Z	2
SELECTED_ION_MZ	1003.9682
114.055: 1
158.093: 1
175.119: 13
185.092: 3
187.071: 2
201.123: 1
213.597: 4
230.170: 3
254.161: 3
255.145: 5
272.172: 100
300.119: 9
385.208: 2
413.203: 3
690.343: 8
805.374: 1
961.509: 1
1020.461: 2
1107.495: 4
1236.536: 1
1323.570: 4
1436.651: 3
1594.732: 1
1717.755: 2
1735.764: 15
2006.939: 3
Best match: (ac)-AADISESSGADC(cam)K(tmt)GDPR
P(correct): 90%
PTMs: acetylation on the N-terminus, carbamidomethylation on C12 and a TMT 6/10/11-plex tag on K13 | Calculated monoisotopic mass: 2005.9214 Da | Bonds covered: 7 of 16 | Species: Homo sapiens
Peak identities:
175.119: y1 +R
272.172: y2 +P
961.509: y6
1594.732: y13
114.055: b1 +(ac)-A
185.092: b2 +A
300.119: b3 +D
413.203: b4 +I
1735.764: b15
158.093: y1-NH3
254.161: y2-H2O
255.145: y2-NH3
1717.755: b15-H2O
385.208: a4
2006.939: p
187.071: internal AD
201.123: internal IS
690.343: internal DC(cam)K(tmt)G
230.170: tag ion

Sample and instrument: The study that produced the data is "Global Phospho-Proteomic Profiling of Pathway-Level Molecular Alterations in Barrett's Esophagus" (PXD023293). Species of origin: Homo sapiens. Conditions of this sample: material: esophageal biopsy; multiplexed: Barrett's esophagus, paired adjacent normal and non-Barrett's control biopsies. Protease: trypsin. The instrument was Q Exactive HF-X. Note that fragments of known charge are reported as if singly charged.